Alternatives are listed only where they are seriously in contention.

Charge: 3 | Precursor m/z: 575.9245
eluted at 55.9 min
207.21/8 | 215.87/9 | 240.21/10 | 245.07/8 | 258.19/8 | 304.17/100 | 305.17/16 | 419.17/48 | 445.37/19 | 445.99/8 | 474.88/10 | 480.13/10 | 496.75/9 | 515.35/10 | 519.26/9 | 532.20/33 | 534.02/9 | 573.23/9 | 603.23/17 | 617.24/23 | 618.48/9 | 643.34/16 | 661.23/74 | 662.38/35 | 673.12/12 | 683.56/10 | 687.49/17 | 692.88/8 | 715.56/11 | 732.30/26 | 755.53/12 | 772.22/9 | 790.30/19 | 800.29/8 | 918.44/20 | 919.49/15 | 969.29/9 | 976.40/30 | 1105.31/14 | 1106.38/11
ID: ESFEKEWEELDER - secure
Mods: none
Calculated mass: 1724.7530 Da
Matched intensity: 62%
Backbone bonds with an ion: 9 of 12
Peak assignments: y2 (304.17) | y5 (661.23) | y3 (419.17) | y5 isotope (662.38) | y4 (532.20) | y7 (976.40) | b6-H2O (732.30) | y9 2+ (617.24) | y6 (790.30) | b5-H2O (603.23) | y5-H2O (643.34) | y8 (1105.31) | y11 2+ (755.53) | y8 isotope (1106.38)

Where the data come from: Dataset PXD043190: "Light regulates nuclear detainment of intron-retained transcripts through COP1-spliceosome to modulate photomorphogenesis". organism=Arabidopsis thaliana. Experimental condition: genotype: DCS6 overexpression (YFP tag); treatment: immunoprecipitation bait DCS6 (YFP tag). The proteins had been digested by trypsin. Run on Orbitrap Fusion, fragmented with HCD. MS2 resolution: low (0.5 m/z tolerance).